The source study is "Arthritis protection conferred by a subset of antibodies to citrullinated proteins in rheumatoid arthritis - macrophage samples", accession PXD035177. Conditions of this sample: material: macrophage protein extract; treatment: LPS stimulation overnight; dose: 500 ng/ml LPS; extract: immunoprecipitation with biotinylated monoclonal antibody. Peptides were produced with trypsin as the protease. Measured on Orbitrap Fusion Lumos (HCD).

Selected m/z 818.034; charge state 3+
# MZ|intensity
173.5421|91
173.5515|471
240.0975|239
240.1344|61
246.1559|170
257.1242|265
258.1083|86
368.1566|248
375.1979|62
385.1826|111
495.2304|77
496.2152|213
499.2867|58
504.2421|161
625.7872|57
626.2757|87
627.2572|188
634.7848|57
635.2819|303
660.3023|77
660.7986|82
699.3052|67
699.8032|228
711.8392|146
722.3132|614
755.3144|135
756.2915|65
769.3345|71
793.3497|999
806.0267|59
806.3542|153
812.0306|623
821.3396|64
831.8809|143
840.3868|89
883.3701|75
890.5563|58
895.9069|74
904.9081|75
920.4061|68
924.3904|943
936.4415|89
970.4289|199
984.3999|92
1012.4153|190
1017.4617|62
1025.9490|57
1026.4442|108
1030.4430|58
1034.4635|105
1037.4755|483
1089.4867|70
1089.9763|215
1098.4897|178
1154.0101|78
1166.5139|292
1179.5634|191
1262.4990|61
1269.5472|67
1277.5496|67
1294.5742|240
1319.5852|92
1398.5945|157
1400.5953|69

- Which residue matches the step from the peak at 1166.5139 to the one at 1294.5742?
  The spacing of 128.0603 matches glutamine (Q), whose residue mass is 128.0586.

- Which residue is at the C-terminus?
  Arginine, i.e. R.

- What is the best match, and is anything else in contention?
  QQQQMEQEKQELMASMEEAR
Assignment confidence: 0.99
Close rivals: none found

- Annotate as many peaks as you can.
  - y2 +AR, 246.1559
- y3 +E, 375.1979
- y4 +E, 504.2421
- y5 +M, 635.2819
- y6 +S, 722.3132
- y7 +A, 793.3497
- y8 +M, 924.3904
- y9 +L, 1037.4755
- y10 +E, 1166.5139
- y11 +Q, 1294.5742
- y12 2+ +K, 711.8392
- y14 2+ +QE, 840.3868
- y15 2+ +E, 904.9081
- y16 2+ +M, 970.4289
- y17 2+ +Q, 1034.4635
- y18 2+ +Q, 1098.4897
- b2 +QQ, 257.1242
- b3 +Q, 385.1826
- y11-NH3, 1277.5496
- y14-NH3 2+, 831.8809
- y15-H2O 2+, 895.9069
- y17-NH3 2+, 1025.9490
- y18-H2O 2+, 1089.4867
- y18-NH3 2+, 1089.9763
- y19-NH3 2+, 1154.0101
- b2-NH3, 240.0975
- b3-NH3, 368.1566
- b4-H2O, 495.2304
- b4-NH3, 496.2152
- b5-H2O, 626.2757
- b5-NH3, 627.2572
- b6-H2O, 755.3144
- b6-NH3, 756.2915
- b7-H2O, 883.3701
- b8-H2O, 1012.4153
- b10-NH3, 1269.5472
- b10-H2O 2+, 634.7848
- b11-NH3, 1398.5945
- b11-H2O 2+, 699.3052
- b11-NH3 2+, 699.8032
- prec-H2O 3+, 812.0306
- int EQ, 258.1083
- int KQEL, 499.2867
- y17-NH3 2+ M+1, 1026.4442

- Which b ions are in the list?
  b2 and b3.